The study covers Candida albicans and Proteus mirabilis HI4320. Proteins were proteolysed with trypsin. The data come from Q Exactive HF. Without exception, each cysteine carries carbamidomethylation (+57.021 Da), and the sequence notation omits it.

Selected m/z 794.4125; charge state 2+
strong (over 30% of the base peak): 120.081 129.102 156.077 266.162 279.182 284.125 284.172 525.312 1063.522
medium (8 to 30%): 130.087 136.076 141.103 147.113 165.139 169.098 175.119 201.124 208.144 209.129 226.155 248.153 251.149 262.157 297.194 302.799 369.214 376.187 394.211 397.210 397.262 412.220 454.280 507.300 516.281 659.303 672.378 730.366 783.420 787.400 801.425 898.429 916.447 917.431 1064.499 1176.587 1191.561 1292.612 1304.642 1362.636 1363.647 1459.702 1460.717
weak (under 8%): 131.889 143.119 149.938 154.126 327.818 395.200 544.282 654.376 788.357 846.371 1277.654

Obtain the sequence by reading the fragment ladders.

With m/z 794.4125 and charge 2+, the precursor has a neutral mass of 1586.810 Da.

Reading from the C-terminal end, the y series starts at water plus a proton (19.018):
y1 147.113: +128.095 = K
y2 284.172: +137.059 = H
y3 397.262: +113.090 = L/I
y4 454.280: +57.018 = G
y(n) 801.425: +347.145 = an unresolved gap
y(n) 1176.587: +375.162 = an unresolved gap
y(n) 1459.702: +283.115 = a gap consistent with P + W
Difference between MH+ and the last y ion: 128.12 = K

b ions read from the N-terminal end; the starting point is a proton (1.007):
b2 226.155: +225.148 = a gap consistent with K + P
b3 297.194: +71.039 = A
b4 412.220: +115.026 = D
b5 525.312: +113.092 = L/I
b6 672.378: +147.066 = F
b7 787.400: +115.022 = D
b8 916.447: +129.047 = E
b9 1063.522: +147.075 = F
b(n) 1191.561: +128.039 = a gap consistent with Q, or A + G
b(n) 1304.642: +113.081 = L/I
What remains between the final b ion and the whole peptide (MH+, less water)? 265.17 = a gap consistent with H + K

The complement of y 1459.702 lies 97.03 from b 226.155: P
The complement of y 454.280 lies 71.02 from b 1063.522: A

The assignment is KPADLFDEFAGIHK, and calculation gives its mass as 1586.809 Da. The mass differences alone cannot distinguish L from I.

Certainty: firm, 99%
Peaks accounted for: 284.172 (y2) | 284.125 (int(PAD)) | 266.162 (y2-H2O) | 129.102 (y1-H2O) | 120.081 (immonium F) | 1063.522 (b9) | 525.312 (b5) | 279.182 (b3-H2O) | 226.155 (b2) | 147.113 (y1) | 454.280 (y4) | 141.103 (int(PA-CO)) | 916.447 (b8) | 730.366 (y13++) | 397.210 (int(PADL)) | 169.098 (int(PA)) | 412.220 (b4) | 672.378 (b6) | 1460.717 (y13 isotope) | 801.425 (y7) | 1191.561 (b11) | 1176.587 (y10) | 209.129 (b2-NH3) | 1459.702 (y13) | 130.087 (y1-NH3) | 659.303 (int(PADLFD)) | 251.149 (int(IH)) | 1304.642 (b12) | 297.194 (b3) | 397.262 (y3) | 394.211 (b4-H2O) | 898.429 (b8-H2O) | 507.300 (b5-H2O) | 208.144 (b2-H2O) | 787.400 (b7) | 783.420 (y7-H2O) | 376.187 (int(DLF)) | 544.282 (int(PADLF)) | 395.200 (b4-NH3)